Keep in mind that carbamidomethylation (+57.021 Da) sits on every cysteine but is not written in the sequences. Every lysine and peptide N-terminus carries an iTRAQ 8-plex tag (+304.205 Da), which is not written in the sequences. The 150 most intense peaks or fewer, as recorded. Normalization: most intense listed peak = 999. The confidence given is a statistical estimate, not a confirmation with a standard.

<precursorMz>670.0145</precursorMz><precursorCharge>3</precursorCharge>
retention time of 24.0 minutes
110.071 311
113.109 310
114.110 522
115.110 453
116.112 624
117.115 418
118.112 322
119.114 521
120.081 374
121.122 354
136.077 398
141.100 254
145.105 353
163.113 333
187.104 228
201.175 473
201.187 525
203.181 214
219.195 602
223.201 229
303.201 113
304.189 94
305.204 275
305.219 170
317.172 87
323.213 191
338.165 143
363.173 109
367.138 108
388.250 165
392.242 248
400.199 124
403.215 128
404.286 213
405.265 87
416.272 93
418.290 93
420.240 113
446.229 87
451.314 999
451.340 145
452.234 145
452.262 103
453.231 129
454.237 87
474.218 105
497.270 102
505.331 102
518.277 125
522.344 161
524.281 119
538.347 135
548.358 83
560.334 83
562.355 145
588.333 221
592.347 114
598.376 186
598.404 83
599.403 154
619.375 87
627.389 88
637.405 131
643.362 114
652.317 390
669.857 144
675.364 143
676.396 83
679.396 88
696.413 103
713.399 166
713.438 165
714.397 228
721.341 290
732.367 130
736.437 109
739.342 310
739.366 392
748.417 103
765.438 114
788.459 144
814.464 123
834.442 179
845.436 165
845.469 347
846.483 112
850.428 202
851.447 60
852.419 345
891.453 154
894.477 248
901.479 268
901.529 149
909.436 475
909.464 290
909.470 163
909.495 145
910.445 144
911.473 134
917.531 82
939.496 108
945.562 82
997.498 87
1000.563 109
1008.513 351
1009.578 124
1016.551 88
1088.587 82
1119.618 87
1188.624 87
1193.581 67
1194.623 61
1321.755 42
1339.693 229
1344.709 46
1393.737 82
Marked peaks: y1 +K = 451.314; y2 +F = 598.376; y3 +D = 713.399; y4 +T = 814.464; y5 +S = 901.479; y6 +V = 1000.563; b1 +M[+15.9949] = 452.234; b3 +AE = 652.317; b4 +S = 739.366; b5 +L = 852.419; b6 +G = 909.464; b7 +V = 1008.513; b9 +VS = 1194.623; y3-NH3 = 696.413; y10-NH3 = 1339.693; b4-H2O = 721.341; b5-H2O = 834.442; b6-H2O = 891.453; tag ion = 305.204; reporter ion = 113.109; reporter ion = 114.110; reporter ion = 115.110; reporter ion = 116.112; reporter ion = 117.115; reporter ion = 118.112; reporter ion = 119.114; reporter ion = 121.122
Peptide candidates:
  M[+15.9949]AESLGVVSTDFK - high
Modifications: oxidation on M1
Formula: C74[13C]14H146N20[15N]2O28S
Monoisotopic mass: 2007.0808 Da
Mass error: -29.4 ppm
Intensity explained: 37%
Neutral mass: 2007.022 Da
Order not shown by the fragments: A2-E3

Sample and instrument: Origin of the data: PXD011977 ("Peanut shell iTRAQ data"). This sample is of Arachis hypogaea origin. Sample conditions: run type: fraction series; material: shell; extract: high-pH reversed-phase peptide fraction; itraq channels: mixed treatment conditions. The digesting enzyme was trypsin. Spectra were acquired on TripleTOF 5600.